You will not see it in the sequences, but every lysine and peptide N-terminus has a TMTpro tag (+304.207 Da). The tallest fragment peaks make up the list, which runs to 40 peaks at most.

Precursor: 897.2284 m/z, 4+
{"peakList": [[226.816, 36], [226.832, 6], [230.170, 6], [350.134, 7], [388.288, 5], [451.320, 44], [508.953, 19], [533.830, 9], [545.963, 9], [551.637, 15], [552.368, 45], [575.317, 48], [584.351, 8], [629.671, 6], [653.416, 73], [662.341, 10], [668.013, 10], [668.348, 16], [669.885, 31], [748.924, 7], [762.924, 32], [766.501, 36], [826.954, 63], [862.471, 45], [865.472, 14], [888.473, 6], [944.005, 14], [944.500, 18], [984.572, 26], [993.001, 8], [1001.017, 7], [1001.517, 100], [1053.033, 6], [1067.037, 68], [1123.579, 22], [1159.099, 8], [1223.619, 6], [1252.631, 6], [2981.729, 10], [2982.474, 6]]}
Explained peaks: 451.320: y1+, 552.368: y2+, 653.416: y3+, 766.501: y4+, 984.572: y6+, 533.830: b4++, 584.351: b5++, 669.885: b7++, 762.924: b8++, 826.954: b9++, 862.471: b10++, 944.005: b11++, 1001.517: b12++, 1067.037: b13++, 1123.579: b14++, 1159.099: b15++, 1223.619: b16++, 993.001: b12-NH3++, 350.134: internal-AYD, 944.500: b11++ iso1
Putative IDs: {"KNSQTGNWQAYDMIAEGVSMITTK": "99%"}
PTMs: only the fixed ones | Molecular formula: C138[13C]21H256N34[15N]6O48S2 | Monoisotopic mass: 3584.8789 Da | Mass error: +1.6 ppm | Share of listed intensity explained: 73% | Cleavages seen: 17 of 23 | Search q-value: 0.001 | Precursor neutral mass: 3584.884 Da

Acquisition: The protease used was trypsin. The peptides were measured on Orbitrap Fusion Lumos.